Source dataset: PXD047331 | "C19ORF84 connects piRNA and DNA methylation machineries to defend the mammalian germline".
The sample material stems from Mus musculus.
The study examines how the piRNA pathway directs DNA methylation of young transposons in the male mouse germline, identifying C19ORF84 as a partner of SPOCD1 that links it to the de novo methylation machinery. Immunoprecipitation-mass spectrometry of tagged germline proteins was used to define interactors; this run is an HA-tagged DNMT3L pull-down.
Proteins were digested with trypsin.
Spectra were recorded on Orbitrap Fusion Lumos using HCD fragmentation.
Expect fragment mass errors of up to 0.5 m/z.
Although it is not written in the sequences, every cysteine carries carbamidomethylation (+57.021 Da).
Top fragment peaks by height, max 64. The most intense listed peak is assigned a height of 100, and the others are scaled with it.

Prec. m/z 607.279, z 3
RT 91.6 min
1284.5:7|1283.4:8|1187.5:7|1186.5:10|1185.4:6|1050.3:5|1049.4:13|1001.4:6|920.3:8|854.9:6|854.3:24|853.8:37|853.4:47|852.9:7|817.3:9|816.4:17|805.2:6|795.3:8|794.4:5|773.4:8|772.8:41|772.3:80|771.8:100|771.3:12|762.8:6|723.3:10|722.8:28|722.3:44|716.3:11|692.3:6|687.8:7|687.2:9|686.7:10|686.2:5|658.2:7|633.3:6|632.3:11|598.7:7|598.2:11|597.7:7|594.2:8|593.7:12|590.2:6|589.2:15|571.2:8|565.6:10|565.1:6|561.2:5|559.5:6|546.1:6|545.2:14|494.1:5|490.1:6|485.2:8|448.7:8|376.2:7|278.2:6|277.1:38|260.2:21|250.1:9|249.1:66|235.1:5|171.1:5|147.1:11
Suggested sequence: NYYPMVQSAFIEDDK
Confidence: less likely
Precursor neutral mass: 1818.815 Da
Ions assigned:
* 147.1 = y1
* 260.2 = b2-H2O
* 448.7 = b7^2
* 722.3 = b12^2
* 771.8 = y13^2
* 853.4 = y14^2